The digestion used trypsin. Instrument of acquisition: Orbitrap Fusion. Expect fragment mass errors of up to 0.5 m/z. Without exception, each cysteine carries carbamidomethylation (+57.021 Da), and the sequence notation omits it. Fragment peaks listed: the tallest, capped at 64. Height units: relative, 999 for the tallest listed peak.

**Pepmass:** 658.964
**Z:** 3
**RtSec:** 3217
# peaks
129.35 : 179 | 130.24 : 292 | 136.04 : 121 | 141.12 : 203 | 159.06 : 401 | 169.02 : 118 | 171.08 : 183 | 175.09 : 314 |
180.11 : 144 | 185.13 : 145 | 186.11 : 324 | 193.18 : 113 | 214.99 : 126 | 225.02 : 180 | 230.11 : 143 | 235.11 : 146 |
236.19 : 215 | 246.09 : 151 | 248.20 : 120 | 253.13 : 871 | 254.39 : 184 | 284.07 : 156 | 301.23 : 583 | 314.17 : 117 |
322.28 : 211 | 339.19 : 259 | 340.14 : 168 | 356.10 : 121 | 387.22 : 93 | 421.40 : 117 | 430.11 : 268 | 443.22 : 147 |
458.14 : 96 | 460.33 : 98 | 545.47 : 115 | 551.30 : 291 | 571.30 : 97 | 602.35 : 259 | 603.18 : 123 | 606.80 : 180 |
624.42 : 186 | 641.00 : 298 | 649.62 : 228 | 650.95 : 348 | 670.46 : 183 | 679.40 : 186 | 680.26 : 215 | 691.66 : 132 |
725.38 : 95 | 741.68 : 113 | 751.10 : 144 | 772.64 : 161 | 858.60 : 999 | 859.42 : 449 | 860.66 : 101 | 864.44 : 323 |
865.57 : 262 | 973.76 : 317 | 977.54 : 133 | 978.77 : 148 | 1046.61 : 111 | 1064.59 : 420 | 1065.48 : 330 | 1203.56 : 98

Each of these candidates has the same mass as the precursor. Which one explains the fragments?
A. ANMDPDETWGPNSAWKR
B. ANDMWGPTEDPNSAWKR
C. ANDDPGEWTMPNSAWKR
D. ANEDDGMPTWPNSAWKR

The peptide is ANDMWGPTEDPNSAWKR (B). The b and y ion matches total 7 for A, 12 for B, 6 for C and 6 for D.

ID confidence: very high
Assigned peaks: y(1)+ = 175.09, y(7)+ = 858.60, y(7)++ = 430.11, y(8)+ = 973.76, y(10)+ = 1203.56, y(10)++ = 602.35, y(11)++ = 650.95, y(12)++ = 679.40, y(13)++ = 772.64, b(2)+ = 186.11, b(3)+ = 301.23, imm W = 159.06, y(7)+ M+1 = 859.42